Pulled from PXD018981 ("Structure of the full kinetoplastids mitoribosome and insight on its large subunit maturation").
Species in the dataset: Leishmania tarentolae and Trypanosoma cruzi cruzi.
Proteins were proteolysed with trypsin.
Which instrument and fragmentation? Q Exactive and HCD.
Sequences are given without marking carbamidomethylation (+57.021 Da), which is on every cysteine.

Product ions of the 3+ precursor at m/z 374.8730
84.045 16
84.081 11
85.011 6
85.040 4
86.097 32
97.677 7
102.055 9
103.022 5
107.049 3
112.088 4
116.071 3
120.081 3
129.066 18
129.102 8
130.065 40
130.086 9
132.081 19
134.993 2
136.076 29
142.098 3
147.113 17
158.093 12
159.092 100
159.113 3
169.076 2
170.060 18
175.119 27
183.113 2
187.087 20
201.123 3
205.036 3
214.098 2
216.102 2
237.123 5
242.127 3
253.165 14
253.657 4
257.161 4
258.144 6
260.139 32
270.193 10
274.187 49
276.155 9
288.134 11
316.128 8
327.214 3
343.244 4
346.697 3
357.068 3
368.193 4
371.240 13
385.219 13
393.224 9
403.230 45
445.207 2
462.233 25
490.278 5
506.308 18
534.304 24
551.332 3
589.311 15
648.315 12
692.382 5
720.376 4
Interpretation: IRTYWEVR, probability 0.99
Mods: none | Share of listed intensity explained: 57% | Bond coverage: 6 of 7 | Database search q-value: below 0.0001 | Measured neutral mass: 1121.597 Da
Annotation: 84.045 Imm-E-H2O; 86.097 Imm-L/I; 102.055 Imm-E; 112.088 Imm-R-NH3; 136.076 Imm-Y; 158.093 y1-NH3; 159.092 Imm-W; 175.119 y1; 253.165 b2-NH3; 257.161 y2-NH3; 270.193 b2; 274.187 y2; 288.134 int. WE-CO; 316.128 int. WE; 343.244 a3; 371.240 b3; 385.219 y3-H2O; 403.230 y3; 506.308 a4; 534.304 b4; 589.311 y4; 720.376 b5